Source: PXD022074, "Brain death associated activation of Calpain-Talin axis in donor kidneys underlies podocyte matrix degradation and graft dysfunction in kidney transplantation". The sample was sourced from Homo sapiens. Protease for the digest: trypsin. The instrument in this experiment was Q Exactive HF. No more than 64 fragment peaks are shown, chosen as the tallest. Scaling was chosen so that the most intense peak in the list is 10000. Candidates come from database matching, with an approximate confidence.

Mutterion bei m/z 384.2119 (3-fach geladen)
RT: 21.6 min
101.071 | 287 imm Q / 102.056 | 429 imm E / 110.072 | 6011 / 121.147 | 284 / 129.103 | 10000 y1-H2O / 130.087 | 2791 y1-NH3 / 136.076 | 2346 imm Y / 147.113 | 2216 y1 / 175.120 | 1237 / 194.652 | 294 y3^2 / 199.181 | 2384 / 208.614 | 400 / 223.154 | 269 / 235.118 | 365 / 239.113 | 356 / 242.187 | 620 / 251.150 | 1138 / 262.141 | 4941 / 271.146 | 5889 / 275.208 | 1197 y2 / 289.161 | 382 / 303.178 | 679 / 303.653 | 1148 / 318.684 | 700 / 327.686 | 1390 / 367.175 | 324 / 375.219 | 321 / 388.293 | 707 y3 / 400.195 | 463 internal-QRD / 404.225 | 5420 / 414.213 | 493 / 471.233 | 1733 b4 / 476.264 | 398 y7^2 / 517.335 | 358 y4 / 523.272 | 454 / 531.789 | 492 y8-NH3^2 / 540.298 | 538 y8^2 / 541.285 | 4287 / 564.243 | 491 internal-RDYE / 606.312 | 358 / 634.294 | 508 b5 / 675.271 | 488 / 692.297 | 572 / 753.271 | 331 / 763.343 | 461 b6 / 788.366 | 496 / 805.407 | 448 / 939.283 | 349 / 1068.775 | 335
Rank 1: AQRDYELKK
Assignment confidence: 99%
Mods: none | Error: -0.3 ppm | Intensity explained: 37% | Protein's organism: Homo sapiens | Measured neutral mass: 1149.614 Da